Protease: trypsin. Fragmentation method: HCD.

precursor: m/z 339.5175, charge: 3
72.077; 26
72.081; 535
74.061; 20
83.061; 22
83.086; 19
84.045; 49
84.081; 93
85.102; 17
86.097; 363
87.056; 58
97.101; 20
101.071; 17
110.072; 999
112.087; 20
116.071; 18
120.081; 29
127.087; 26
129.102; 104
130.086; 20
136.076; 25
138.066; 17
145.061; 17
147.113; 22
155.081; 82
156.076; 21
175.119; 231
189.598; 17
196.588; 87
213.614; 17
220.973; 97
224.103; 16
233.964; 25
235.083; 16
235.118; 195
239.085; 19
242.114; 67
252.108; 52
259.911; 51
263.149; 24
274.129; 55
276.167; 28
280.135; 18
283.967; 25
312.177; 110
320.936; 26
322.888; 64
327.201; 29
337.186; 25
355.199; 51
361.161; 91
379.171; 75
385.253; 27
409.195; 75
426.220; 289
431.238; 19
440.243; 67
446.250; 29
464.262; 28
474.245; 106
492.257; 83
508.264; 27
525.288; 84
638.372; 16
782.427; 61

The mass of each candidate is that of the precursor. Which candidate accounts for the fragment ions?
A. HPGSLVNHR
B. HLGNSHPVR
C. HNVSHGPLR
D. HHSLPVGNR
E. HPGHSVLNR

Candidate A, HPGSLVNHR.

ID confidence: 0.99
Annotation: H immonium 110.072, V immonium 72.081, L/I immonium 86.097, y3 426.220, y1 175.119, b2 235.118, y2 312.177, b5-18 474.245, b4-18 361.161, y4 525.288, b5 492.257, int. PG 155.081, b4 379.171, y3-17 409.195, y8(2+) 440.243, int. PGS 242.114, y7 782.427, N immonium 87.056, b3-18 274.129, int. NH 252.108, int. PGSL 355.199, int. LVN 327.201, a5 464.262, y4-17 508.264, int. PG-28 127.087, y4(2+) 263.149, R-17 immonium 112.087, y8-18(2+) 431.238, int. GS 145.061, y3(2+) 213.614, y5 638.372, int. PGS-18 224.103